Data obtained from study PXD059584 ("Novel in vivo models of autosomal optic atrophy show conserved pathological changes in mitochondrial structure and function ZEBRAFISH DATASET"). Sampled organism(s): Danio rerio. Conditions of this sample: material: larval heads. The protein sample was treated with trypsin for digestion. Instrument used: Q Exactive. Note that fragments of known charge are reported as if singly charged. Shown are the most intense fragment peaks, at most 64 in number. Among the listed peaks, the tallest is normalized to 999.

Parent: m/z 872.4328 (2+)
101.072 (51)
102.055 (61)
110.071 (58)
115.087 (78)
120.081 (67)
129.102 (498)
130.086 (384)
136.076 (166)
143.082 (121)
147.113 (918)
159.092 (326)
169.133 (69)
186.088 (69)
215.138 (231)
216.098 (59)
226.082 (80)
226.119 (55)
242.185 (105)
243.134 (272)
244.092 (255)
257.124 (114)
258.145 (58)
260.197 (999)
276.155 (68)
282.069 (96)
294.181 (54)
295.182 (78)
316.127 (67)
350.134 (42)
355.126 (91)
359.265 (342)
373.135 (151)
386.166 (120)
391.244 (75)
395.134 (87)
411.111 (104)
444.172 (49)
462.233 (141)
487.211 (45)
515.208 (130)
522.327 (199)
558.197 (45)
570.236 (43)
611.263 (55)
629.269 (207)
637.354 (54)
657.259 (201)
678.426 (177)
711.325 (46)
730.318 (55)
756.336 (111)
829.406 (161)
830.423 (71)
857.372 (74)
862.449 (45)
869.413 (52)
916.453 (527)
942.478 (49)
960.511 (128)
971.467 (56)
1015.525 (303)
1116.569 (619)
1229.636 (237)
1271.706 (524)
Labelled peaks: y(1) at 147.113, y(2) at 260.197, y(3) at 359.265, y(4) at 522.327, y(5) at 678.426, y(7) at 916.453, y(8) at 1015.525, y(9) at 1116.569, b(2) at 143.082, b(3) at 257.124, b(4) at 386.166, b(5) at 515.208, y(1)-H2O at 129.102, y(1)-NH3 at 130.086, y(2)-H2O at 242.185, b(6)-NH3 at 611.263, b(7)-H2O at 711.325, a(2) at 115.087, a(5) at 487.211, int(AN) at 186.088, int(LT) at 215.138, int(NE-CO) at 216.098, int(NE-H2O) at 226.082, int(EL) at 243.134, int(NE) at 244.092, int(NEE-H2O) at 355.126, int(NEE) at 373.135, int(SC[+47.9847]R) at 395.134, int(ANEE) at 444.172, int(SC[+47.9847]RY) at 558.197, int(C[+47.9847]RYV) at 570.236, immonium E at 102.055, immonium Y at 136.076
First choice: AANEELTVSC[+47.9847]RYVIK
Est. probability: 85%
Close rivals: none in contention
Modified residues: trioxidation on C10 | Elemental formula: C73H122N20O27S | Monoisotopic mass: 1742.8509 Da | Share of listed intensity explained: 68% | Cleavages seen: 12 of 14 | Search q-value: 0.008 | Taxon: Danio rerio